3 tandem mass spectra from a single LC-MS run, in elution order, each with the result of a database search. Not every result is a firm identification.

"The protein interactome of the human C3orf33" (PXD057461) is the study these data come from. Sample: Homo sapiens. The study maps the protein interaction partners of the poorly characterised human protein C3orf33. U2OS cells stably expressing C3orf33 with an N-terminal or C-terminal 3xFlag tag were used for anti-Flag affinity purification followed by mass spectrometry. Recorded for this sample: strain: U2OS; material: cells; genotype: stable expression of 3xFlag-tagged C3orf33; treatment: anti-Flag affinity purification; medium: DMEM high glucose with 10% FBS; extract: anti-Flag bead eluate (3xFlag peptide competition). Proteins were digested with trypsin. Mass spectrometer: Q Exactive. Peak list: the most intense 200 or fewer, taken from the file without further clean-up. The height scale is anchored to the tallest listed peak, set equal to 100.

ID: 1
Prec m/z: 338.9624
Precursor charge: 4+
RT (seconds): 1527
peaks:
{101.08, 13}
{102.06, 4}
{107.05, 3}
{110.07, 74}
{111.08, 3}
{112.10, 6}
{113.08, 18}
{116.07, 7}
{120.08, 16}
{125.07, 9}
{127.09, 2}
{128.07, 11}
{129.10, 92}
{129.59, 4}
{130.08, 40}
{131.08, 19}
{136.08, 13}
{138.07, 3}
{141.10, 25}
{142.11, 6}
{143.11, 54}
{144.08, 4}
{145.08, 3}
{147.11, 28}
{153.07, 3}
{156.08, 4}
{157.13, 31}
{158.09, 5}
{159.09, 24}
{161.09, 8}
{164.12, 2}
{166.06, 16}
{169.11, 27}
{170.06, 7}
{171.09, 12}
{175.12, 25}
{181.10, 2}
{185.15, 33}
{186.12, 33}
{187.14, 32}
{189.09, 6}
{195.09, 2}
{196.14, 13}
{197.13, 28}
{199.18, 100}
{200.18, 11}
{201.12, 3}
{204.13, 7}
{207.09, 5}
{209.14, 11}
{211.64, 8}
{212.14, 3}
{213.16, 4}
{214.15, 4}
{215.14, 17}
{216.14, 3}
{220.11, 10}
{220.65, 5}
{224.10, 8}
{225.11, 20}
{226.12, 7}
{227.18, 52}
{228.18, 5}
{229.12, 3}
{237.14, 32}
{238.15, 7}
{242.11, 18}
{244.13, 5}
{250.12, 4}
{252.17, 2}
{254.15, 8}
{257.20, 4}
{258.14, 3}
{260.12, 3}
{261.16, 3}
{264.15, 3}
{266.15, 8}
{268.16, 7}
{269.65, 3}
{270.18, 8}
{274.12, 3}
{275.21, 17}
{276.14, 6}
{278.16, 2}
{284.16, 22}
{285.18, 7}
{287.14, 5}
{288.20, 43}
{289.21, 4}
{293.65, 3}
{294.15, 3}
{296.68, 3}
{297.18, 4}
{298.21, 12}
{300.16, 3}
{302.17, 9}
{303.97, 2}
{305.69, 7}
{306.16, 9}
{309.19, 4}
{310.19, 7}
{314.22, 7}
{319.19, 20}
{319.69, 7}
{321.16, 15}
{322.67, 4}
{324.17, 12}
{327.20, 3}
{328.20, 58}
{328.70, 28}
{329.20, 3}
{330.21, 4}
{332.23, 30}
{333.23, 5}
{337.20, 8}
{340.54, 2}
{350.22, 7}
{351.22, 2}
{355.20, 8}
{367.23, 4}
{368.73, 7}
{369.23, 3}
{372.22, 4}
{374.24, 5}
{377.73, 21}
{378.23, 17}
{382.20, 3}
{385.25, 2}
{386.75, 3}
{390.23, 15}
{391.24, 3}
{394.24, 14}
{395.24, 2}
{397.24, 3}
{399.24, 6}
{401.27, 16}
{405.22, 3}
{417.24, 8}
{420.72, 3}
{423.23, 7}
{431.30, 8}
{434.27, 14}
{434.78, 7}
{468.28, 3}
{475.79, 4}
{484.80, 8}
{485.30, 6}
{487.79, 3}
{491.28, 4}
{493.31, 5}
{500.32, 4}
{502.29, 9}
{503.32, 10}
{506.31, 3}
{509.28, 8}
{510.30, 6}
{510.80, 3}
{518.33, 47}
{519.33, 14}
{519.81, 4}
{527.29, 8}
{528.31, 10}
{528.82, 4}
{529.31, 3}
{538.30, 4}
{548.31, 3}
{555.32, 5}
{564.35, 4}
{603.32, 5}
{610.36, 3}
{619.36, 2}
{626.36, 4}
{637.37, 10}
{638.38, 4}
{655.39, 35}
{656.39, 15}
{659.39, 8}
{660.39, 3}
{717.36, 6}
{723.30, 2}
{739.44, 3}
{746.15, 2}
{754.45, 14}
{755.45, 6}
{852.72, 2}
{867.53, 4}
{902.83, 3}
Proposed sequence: LLASTLVHSVK[Carbamidomethyl]K
Match confidence: 70%
Lower-ranked matches: none of these, 30%
Fragment annotation:
mz,ion
110.07,immonium H
111.08,immonium H M+1
147.11,y1
199.18,a2
200.18,a2 M+1
227.18,b2
228.18,b2 M+1
242.11,internal AST-H2O
260.12,internal AST
284.16,internal STL-H2O
298.21,b3
302.17,internal STL
306.16,internal VHS-H2O
314.22,y2-H2O
319.19,y5-H2O++
319.69,y5-H2O++ M+1
324.17,internal VHS
328.20,y5++
328.70,y5++ M+1
329.20,y5++ M+2
332.23,y2
333.23,y2 M+1
350.22,internal LVH
351.22,internal LVH M+1
367.23,b4-H2O
368.73,y6-H2O++
369.23,y6-H2O++ M+1
372.22,internal SVK[Carbamidomethyl]
377.73,y6++
378.23,y6++ M+1
423.23,internal VHSV
431.30,y3
434.27,y7++
434.78,y7++ M+1
468.28,b5-H2O
475.79,y8-H2O++
484.80,y8++
485.30,y8++ M+1
500.32,y4-H2O
509.28,internal HSVK[Carbamidomethyl]
518.33,y4
519.33,y4 M+1
528.31,y9++
555.32,y10-NH3++
637.37,y5-H2O
638.38,y5-H2O M+1
655.39,y5
656.39,y5 M+1
754.45,y6

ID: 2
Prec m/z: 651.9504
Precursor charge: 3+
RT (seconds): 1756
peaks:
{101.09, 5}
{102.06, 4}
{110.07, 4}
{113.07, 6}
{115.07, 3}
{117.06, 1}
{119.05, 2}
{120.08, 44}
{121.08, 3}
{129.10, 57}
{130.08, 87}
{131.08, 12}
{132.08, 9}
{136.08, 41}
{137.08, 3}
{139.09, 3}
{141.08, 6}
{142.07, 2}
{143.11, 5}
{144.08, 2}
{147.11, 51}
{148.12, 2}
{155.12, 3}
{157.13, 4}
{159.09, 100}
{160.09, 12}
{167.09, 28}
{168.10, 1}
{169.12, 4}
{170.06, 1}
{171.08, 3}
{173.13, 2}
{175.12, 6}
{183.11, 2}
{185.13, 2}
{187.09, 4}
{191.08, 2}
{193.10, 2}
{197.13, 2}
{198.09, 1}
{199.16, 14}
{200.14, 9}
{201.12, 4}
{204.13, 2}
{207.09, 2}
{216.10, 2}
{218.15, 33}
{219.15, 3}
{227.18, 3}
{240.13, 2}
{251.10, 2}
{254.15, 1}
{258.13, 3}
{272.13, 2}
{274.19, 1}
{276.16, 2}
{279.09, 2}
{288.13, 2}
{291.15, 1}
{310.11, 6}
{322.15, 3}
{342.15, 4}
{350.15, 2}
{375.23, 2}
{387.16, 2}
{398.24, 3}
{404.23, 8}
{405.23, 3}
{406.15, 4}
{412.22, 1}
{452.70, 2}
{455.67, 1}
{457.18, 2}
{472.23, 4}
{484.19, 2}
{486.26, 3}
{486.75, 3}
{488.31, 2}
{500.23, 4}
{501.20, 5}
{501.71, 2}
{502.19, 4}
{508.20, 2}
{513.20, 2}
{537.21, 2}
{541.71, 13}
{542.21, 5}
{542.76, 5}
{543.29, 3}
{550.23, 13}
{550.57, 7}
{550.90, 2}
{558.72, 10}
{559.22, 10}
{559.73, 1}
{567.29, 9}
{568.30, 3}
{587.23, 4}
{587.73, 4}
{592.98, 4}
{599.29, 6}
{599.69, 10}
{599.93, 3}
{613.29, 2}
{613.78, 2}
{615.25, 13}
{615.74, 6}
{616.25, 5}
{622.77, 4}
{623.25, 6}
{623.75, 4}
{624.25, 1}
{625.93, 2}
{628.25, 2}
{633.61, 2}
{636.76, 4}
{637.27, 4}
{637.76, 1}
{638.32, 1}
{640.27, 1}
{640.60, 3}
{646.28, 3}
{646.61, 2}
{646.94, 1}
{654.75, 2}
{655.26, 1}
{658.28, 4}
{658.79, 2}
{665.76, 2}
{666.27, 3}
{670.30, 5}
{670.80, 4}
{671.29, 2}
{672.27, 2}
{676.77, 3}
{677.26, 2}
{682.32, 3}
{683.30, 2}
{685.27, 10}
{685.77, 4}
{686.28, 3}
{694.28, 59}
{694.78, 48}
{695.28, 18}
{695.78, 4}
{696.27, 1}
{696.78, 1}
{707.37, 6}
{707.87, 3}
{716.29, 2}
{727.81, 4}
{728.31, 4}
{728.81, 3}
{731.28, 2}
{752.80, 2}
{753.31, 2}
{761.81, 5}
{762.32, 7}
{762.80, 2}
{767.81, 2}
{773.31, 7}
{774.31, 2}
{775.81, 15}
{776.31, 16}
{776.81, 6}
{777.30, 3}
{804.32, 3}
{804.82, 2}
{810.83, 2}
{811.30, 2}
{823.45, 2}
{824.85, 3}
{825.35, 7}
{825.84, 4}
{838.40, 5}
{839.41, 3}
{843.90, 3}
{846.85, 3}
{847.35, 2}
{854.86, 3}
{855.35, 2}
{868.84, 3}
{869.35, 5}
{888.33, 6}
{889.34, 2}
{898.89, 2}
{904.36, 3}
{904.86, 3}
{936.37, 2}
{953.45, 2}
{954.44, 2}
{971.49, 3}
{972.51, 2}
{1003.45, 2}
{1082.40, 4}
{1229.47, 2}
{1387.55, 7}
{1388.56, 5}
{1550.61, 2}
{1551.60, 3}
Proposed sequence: GTFH[Carbamidomethyl]DDRDDGVDYWAK
Match confidence: 65%
Lower-ranked matches: [Carbamidomethyl]-GTFHDDRDDGVDYWAK, 10%; none of these, 25%
Too few site-determining ions to place the modification firmly.
Fragment annotation (first sequence):
mz,ion
110.07,immonium H
120.08,immonium F
121.08,immonium F M+1
129.10,y1-H2O
136.08,immonium Y
137.08,immonium Y M+1
147.11,y1
148.12,y1 M+1
159.09,immonium W
160.09,immonium W M+1
200.14,y2-H2O
201.12,y2-NH3
218.15,y2
219.15,y2 M+1
251.10,internal DY-CO
272.13,internal DGV
279.09,internal DY
288.13,b3-H2O
310.11,internal H[Carbamidomethyl]D
322.15,internal YW-CO
342.15,internal FH[Carbamidomethyl]
350.15,internal YW
387.16,internal DDR
404.23,y3
405.23,y3 M+1
457.18,internal FH[Carbamidomethyl]D
472.23,a4
500.23,b4
501.20,b8++
501.71,b8++ M+1
502.19,internal DDRD
550.23,y13+++
550.57,y13+++ M+1
550.90,y13+++ M+2
558.72,b9++
559.22,b9++ M+1
559.73,b9++ M+2
567.29,y4
568.30,y4 M+1
587.23,b10++
587.73,b10++ M+1
615.25,b5
616.25,b5 M+1
628.25,b11-NH3++
636.76,b11++
637.27,b11++ M+1
646.28,prec-NH3+++
646.61,prec-NH3+++ M+1
670.30,y11++
670.80,y11++ M+1
682.32,y5
685.27,b12-H2O++
685.77,b12-H2O++ M+1
686.28,b12-H2O++ M+2
694.28,b12++
694.78,b12++ M+1
695.28,b12++ M+2
695.78,b12++ M+3
727.81,y12++
728.31,y12++ M+1
728.81,y12++ M+2
775.81,b13++
776.31,b13++ M+1
776.81,b13++ M+2
777.30,b13++ M+3
824.85,y13++
838.40,y7
839.41,y7 M+1
868.84,b14++
869.35,b7-NH3
904.36,b15++
904.86,b15++ M+1
1387.55,b12
1388.56,b12 M+1
1550.61,b13
1551.60,b13 M+1

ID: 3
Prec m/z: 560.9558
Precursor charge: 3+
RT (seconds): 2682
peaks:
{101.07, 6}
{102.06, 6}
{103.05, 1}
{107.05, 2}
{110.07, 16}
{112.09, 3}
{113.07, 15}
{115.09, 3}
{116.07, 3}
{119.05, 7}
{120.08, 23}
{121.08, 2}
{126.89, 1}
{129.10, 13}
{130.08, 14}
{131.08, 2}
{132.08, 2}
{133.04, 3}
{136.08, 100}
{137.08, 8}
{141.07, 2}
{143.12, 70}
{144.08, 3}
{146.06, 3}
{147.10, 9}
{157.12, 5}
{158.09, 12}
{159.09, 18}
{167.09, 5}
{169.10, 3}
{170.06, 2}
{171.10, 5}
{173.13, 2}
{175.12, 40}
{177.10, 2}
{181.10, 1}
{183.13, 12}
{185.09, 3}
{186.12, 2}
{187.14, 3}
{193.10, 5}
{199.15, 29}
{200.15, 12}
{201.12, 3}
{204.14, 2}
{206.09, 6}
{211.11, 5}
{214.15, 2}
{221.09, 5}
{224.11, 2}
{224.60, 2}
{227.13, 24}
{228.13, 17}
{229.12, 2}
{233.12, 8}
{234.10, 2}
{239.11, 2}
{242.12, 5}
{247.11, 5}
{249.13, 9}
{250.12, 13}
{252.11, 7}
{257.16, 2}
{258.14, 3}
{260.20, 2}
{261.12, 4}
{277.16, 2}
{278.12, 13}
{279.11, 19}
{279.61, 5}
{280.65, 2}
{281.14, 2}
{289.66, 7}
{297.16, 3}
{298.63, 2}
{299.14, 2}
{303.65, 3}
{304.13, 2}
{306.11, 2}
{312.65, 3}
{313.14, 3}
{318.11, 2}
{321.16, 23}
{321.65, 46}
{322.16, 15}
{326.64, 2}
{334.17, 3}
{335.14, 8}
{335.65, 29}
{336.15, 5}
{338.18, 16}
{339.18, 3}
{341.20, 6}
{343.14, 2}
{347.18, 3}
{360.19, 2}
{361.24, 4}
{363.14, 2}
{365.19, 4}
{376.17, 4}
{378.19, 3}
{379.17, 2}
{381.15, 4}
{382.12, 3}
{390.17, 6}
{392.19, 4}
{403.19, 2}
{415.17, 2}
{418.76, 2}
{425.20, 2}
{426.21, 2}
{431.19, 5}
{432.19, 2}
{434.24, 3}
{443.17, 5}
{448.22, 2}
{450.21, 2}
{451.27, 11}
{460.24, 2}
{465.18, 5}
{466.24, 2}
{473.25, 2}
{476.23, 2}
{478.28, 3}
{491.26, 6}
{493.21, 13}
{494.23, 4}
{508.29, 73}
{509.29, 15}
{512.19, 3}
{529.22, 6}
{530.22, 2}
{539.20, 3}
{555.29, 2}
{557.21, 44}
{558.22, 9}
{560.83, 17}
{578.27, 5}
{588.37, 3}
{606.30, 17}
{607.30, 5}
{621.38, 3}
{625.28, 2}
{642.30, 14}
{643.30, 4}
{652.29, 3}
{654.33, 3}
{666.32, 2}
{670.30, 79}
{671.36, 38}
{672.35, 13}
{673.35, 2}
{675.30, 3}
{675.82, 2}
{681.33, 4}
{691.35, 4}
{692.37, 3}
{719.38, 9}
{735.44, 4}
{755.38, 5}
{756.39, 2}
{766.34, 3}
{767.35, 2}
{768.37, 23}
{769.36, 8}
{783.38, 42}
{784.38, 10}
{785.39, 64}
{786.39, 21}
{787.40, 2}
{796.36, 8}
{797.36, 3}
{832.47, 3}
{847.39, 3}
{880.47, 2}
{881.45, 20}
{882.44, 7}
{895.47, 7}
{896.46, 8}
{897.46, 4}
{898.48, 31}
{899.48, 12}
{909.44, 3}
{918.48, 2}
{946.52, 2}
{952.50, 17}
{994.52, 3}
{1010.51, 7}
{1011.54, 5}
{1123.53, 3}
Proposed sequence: [Carbamidomethyl]-M[Oxidation]THNLLLNYGLYR
Match confidence: 45%
Lower-ranked matches: M[Oxidation]TH[Carbamidomethyl]NLLLNYGLYR, 30%; none of these, 25%
Too few site-determining ions to place the modification firmly.
Fragment annotation (first sequence):
mz,ion
110.07,immonium H
112.09,immonium R-NH3
136.08,immonium Y
137.08,immonium Y M+1
158.09,y1-NH3
175.12,y1
193.10,internal YG-CO
221.09,internal YG
224.11,internal HN-CO
228.13,internal NL
239.11,internal TH
252.11,internal HN
277.16,internal LY
278.12,a2
279.11,b4++
279.61,b4++ M+1
306.11,b2
321.16,y2-NH3
326.64,b5-H2O++
334.17,internal YGL
335.14,internal NYG
335.65,b5++
336.15,b5++ M+1
338.18,y2
339.18,y2 M+1
365.19,internal HNL
379.17,b3-CH4SO
392.19,b6++
415.17,a3
434.24,y3-NH3
443.17,b3
448.22,internal LNYG
451.27,y3
466.24,internal THNL
478.28,internal HNLL
491.26,y4-NH3
493.21,b4-CH4SO
508.29,y4
509.29,y4 M+1
529.22,a4
530.22,a4 M+1
539.20,b4-H2O
557.21,b4
558.22,b4 M+1
606.30,b5-CH4SO
607.30,b5-CH4SO M+1
642.30,a5
643.30,a5 M+1
652.29,b5-H2O
654.33,y5-NH3
670.30,b5
719.38,b6-CH4SO
768.37,y6-NH3
769.36,y6-NH3 M+1
783.38,b6
784.38,b6 M+1
785.39,y6
786.39,y6 M+1
787.40,y6 M+2
832.47,b7-CH4SO
881.45,y7-NH3
896.46,b7
897.46,b7 M+1
898.48,y7
899.48,y7 M+1
994.52,y8-NH3
1010.51,b8